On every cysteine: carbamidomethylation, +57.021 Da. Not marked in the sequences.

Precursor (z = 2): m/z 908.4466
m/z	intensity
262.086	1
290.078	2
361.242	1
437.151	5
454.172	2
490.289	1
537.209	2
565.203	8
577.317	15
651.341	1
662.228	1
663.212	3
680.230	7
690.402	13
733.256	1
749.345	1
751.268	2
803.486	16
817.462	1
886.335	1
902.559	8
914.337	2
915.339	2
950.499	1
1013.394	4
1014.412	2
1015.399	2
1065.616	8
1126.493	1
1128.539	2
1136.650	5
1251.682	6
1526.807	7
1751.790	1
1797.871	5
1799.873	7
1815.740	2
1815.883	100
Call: CEFQDAYVLLSEK(hib)K
Confidence: fairly high, 90%
Modifications: hydroxyisobutyrylation on K13; Formula: C81H126N18O27S; Monoisotopic mass: 1814.8761 Da; Precursor error: +1.4 ppm; Matched intensity: 88%; Cleavages seen: 11 of 13; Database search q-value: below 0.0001; Source protein: 60 kDa heat shock protein, mitochondrial (Hspd1, P63038); Location: 237-250; Taxon: Mus musculus; Stretches of unproven order: C1-E2, K13-K14
Assigned peaks: 262.086 = a2, 290.078 = b2, 361.242 = y2, 437.151 = b3, 490.289 = y3, 537.209 = a4, 565.203 = b4, 577.317 = y4, 662.228 = b5-H2O, 663.212 = b5-NH3, 680.230 = b5, 690.402 = y5, 733.256 = b6-H2O, 751.268 = b6, 803.486 = y6, 886.335 = a7, 902.559 = y7, 914.337 = b7, 1013.394 = b8, 1065.616 = y8, 1126.493 = b9, 1136.650 = y9, 1251.682 = y10, 1526.807 = y12, 1815.883 = precursor

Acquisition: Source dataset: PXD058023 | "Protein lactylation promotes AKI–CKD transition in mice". The origin of the sample is Mus musculus. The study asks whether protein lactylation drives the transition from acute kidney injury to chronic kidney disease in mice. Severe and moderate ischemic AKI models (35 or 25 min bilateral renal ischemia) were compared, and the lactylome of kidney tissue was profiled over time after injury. Conditions of this sample: material: kidney. The sample was digested using trypsin. The peptides were measured on timsTOF Pro. Processing: isotope clusters collapsed and converted to charge 1; other peaks left as measured.